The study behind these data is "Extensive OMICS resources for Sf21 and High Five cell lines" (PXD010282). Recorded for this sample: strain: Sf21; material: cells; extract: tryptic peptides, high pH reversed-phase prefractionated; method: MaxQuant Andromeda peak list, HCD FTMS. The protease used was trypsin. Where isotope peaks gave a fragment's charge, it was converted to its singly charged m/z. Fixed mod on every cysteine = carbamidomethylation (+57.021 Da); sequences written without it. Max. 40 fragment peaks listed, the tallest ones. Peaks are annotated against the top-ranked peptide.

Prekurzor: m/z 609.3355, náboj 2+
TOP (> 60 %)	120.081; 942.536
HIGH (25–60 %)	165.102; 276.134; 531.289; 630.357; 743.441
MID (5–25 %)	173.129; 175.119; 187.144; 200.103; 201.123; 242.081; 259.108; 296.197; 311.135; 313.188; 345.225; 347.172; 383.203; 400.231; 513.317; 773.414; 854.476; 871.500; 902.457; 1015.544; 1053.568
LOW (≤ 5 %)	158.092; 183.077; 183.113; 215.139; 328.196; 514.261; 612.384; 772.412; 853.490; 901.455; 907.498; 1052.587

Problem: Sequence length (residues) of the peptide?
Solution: A total of 11 residues.

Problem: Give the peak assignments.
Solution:
mz,ion
120.081,F immonium
158.092,y1-17
175.119,y1
200.103,int. QA
259.108,b2-17
276.134,b2
313.188,int. AQL
328.196,y3-17
345.225,y3
347.172,b3
514.261,y5-17
531.289,y5
630.357,y6
743.441,y7
853.490,y8-18
854.476,y8-17
871.500,y8
942.536,y9
1052.587,y10-18
1053.568,y10-17

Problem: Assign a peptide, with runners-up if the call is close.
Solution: FQAQLVGEGLR
Probability: 0.99

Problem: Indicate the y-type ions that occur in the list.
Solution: y1, y3, y5, y6, y7, y8 and y9.

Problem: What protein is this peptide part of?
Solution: Ecdysteroid-phosphate phosphatase (SFRICE_004568, A0A2H1V2K6, Spodoptera frugiperda), residues 522 to 532; number of other genes with the same peptide: 1.